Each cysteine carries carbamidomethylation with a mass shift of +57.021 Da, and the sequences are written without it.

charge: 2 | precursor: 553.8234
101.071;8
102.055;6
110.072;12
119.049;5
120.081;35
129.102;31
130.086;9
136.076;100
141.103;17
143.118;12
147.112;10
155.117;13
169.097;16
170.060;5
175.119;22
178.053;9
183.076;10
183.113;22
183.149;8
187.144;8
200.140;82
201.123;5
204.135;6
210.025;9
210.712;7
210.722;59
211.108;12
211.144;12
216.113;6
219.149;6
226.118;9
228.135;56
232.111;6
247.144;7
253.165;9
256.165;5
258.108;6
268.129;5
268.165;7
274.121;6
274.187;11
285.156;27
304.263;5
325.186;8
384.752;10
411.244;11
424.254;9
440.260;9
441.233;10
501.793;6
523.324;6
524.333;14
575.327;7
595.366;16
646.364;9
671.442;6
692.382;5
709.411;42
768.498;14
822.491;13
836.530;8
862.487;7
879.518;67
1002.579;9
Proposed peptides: {"NLGINALHVR": "99%"}
Elemental formula: C48H83N17O13 | Mass error: -3.1 ppm | Share of listed intensity explained: 41% | Protein: 40S ribosomal protein S14 (A0A1I8J4Q9) | Residues: 86-95 | Taxon: Macrostomum lignano | Observed mass: 1105.632 Da
Annotation:
110.072 → immonium H
175.119 → y1+
200.140 → a2+
211.108 → b2-NH3+
228.135 → b2+
268.129 → b3-NH3+
274.187 → y2+
285.156 → b3+
411.244 → y3+
440.260 → y8++
524.333 → y4+
595.366 → y5+
692.382 → y6-NH3+
709.411 → y6+
822.491 → y7+
862.487 → y8-NH3+
879.518 → y8+

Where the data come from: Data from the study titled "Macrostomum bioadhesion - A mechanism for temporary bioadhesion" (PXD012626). The sample was prepared from Macrostomum lignano. The sample: strain: DV1. Proteins were subjected to digestion with trypsin. Instrument: Q Exactive (fragmentation by HCD).